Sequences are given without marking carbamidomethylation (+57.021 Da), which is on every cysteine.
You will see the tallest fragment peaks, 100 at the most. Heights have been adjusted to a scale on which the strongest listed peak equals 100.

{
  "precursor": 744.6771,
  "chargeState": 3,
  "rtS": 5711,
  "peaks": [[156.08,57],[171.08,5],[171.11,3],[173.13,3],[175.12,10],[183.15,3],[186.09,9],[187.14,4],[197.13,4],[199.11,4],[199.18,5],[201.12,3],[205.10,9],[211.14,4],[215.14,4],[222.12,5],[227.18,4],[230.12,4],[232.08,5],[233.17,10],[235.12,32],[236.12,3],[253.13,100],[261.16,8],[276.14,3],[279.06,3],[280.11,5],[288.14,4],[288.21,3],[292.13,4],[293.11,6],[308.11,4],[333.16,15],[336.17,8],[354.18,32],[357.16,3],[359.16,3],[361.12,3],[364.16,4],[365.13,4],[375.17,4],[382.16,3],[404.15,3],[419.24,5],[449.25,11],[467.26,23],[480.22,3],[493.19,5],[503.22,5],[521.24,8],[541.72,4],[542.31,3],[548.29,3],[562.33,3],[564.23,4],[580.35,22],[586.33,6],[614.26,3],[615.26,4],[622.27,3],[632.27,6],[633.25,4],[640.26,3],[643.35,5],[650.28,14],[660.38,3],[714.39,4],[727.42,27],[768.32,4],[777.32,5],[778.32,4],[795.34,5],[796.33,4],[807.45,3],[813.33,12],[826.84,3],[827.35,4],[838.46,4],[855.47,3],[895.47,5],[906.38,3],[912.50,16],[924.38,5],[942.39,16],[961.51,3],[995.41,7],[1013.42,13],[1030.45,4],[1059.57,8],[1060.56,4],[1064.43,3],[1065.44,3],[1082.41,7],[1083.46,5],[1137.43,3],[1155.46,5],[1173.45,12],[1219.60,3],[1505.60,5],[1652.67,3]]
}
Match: FGSTQEYEACFGQFILTPH (confidence 0.99)
Modifications: only the fixed ones; Formula: C102H142N24O31S; Theoretical neutral mass: 2230.9994 Da; Explained intensity: 79%; Cleavages seen: 16 of 18; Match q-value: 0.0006; Organism: Homo sapiens; Measured neutral mass: 2231.009 Da; Residues the ladder does not order: F1-G2, T4-Q5
Fragment annotation:
156.08 y1
171.11 int TP-CO
186.09 int GQ
187.14 int LT-CO
197.13 int LT-H2O
199.11 int TP
199.18 int IL-CO
205.10 b2
215.14 int LT
227.18 int IL
230.12 int TQ
232.08 int AC
233.17 int FI-CO
235.12 y2-H2O
253.13 y2
261.16 int FI
276.14 int QF
280.11 int CF-CO
292.13 b3
293.11 int EY
308.11 int CF
333.16 int FGQ
336.17 y3-H2O
354.18 y3
359.16 int TQE
361.12 int EAC
365.13 int CFG
375.17 b4-H2O
419.24 y7-H2O^2+
449.25 y4-H2O
467.26 y4
493.19 int EYEA
503.22 b5-H2O
521.24 b5
562.33 y5-H2O
580.35 y5
632.27 b6-H2O
633.25 b6-NH3
650.28 b6
727.42 y6
795.34 b7-H2O
796.33 b7-NH3
813.33 b7
838.46 y7-NH3
855.47 y7
895.47 y8-NH3
912.50 y8
924.38 b8-H2O
942.39 b8
995.41 b9-H2O
1013.42 b9
1059.57 y9
1155.46 b10-H2O
1173.45 b10
1219.60 y10
1505.60 b13
1652.67 b14

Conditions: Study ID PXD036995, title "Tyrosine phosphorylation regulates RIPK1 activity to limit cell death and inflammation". The sample was prepared from Homo sapiens. Conditions of this sample: strain: HEK293T; material: cells; genotype: overexpression of Flag-tagged human RIPK1; treatment: anti-Flag pull-down of Flag-RIPK1; extract: anti-Flag immunoprecipitate, in-gel tryptic digest. Proteolytic enzyme: trypsin. Setup: Orbitrap Fusion, HCD.